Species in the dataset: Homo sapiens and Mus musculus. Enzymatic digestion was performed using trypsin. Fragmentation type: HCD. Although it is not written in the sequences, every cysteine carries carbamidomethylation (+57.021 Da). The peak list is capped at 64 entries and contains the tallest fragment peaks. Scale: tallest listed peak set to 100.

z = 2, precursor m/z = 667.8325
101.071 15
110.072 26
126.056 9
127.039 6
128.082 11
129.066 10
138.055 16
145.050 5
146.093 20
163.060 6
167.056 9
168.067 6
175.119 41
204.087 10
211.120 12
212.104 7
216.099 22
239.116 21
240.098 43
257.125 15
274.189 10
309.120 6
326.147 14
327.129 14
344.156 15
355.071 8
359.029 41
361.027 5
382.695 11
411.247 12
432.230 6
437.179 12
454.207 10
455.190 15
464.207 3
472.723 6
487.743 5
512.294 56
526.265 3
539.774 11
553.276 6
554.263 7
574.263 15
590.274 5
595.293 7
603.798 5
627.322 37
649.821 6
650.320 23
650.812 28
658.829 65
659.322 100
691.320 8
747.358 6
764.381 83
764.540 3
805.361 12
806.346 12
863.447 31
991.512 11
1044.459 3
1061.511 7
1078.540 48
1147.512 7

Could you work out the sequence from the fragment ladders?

Precursor m/z 667.8325 at 2+ works out to 1333.650 Da neutral mass.

y series | from C-terminus | start H2O + H+ (19.018):
y1 175.119: +156.101 = R
y2 274.189: +99.070 = V
y3 411.247: +137.058 = H
y4 512.294: +101.047 = T
y5 627.322: +115.028 = D
y6 764.381: +137.059 = H
y7 863.447: +99.066 = V
y8 991.512: +128.065 = Q
y9 1078.540: +87.028 = S
Last y ion to whole peptide (MH+): 256.12 = maybe Q + Q

b series, N-terminal residue first, counted from a proton (1.007):
b2 257.125: +256.118 = maybe Q + Q
b3 344.156: +87.031 = S

These steps get as far as (256.118 Da)SQVHDTHVR, leaving the gaps open.

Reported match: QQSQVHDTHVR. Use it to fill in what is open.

QQ weighs 256.117, for the gap of 256.118.
Calculated mass 1333.649 Da; observed 1333.650 Da.

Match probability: 0.99
Identified fragments: a1 at 101.07 | imm. H at 110.07 | y1 at 175.12 | int. QS at 216.10 | b2-H2O at 239.12 | b2-NH3 at 240.10 | b2 at 257.13 | y2 at 274.19 | b3-H2O at 326.15 | b3-NH3 at 327.13 | b3 at 344.16 | y6^2 at 382.70 | y3 at 411.25 | y7^2 at 432.23 | b4-H2O at 454.21 | b4-NH3 at 455.19 | y8-NH3^2 at 487.74 | y4 at 512.29 | y9^2 at 539.77 | b5-H2O at 553.28 | b5-NH3 at 554.26 | y10-NH3^2 at 595.29 | y10^2 at 603.80 | y5 at 627.32 | precursor-H2O^2 at 658.83 | precursor-NH3^2 at 659.32 | b6-NH3 at 691.32 | y6-NH3 at 747.36 | y6 at 764.38 | b7-H2O at 805.36 | b7-NH3 at 806.35 | y7 at 863.45 | y8 at 991.51 | b9-NH3 at 1044.46 | y9-NH3 at 1061.51 | y9 at 1078.54